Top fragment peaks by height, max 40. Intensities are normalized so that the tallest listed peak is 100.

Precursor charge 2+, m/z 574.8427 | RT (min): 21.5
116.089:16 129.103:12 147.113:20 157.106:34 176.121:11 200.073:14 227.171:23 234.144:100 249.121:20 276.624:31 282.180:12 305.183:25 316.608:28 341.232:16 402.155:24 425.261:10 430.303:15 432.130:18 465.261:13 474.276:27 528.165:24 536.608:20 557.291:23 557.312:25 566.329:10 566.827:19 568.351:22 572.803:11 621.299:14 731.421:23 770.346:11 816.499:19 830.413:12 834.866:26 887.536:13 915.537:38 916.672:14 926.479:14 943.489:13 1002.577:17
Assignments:
- 147.113: y1
- 234.144: y2
- 305.183: y3
- 341.232: b3
- 568.351: b5
- 731.421: b6
- 915.537: b8
- 1002.577: b9
- 129.103: y1-H2O
- 566.329: precursor-NH3 2+
Possible identities:
* RAILNYIASK 0.99
Modified residues: none
Calculated monoisotopic mass: 1147.6713 Da
Precursor mass error: -0.4 ppm
Intensity explained: 34%
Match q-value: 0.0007
Specificity: one end was not made by the enzyme
Residues whose order the peaks leave open: R1-I3, L4-N5

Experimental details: Material from Homo sapiens was analysed. Proteomic effects of CRISPR/Cas9-mediated POR knockdown in the human hepatic cell line HepaRG were studied. Two independent POR knockdown lines were compared with a vector control line using label-free LC-MS/MS, with three biological replicates each. Experimental condition: strain: HepaRG; material: differentiated HepaRG cells. Digest: trypsin. Measurements were performed with 6550 iFunnel Q-TOF LC/MS as the instrument.